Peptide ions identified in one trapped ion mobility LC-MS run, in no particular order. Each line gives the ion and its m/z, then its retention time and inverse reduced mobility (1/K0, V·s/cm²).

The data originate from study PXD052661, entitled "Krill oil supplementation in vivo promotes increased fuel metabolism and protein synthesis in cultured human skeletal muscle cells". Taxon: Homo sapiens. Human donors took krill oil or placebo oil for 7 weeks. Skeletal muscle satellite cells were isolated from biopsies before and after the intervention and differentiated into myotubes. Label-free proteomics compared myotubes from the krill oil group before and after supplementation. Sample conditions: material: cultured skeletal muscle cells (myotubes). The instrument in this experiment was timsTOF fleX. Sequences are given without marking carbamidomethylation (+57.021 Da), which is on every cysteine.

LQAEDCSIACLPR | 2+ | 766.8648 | 24.6 min | 0.939
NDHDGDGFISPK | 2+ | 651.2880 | 12.4 min | 0.886
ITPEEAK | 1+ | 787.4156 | 7.2 min | 1.166
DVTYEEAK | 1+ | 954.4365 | 9.3 min | 1.265
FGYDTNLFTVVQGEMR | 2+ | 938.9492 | 48.9 min | 1.020
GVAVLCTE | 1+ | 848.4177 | 22.8 min | 1.216
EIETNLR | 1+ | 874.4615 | 11.9 min | 1.239
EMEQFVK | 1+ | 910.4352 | 15.3 min | 1.262
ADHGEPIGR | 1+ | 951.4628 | 2.5 min | 1.226
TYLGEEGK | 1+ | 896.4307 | 8.0 min | 1.263
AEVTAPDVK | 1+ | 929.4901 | 12.2 min | 1.274
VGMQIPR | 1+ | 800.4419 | 17.1 min | 1.181
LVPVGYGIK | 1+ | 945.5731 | 23.0 min | 1.275
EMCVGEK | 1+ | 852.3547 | 8.0 min | 1.183
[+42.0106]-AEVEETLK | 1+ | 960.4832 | 24.4 min | 1.271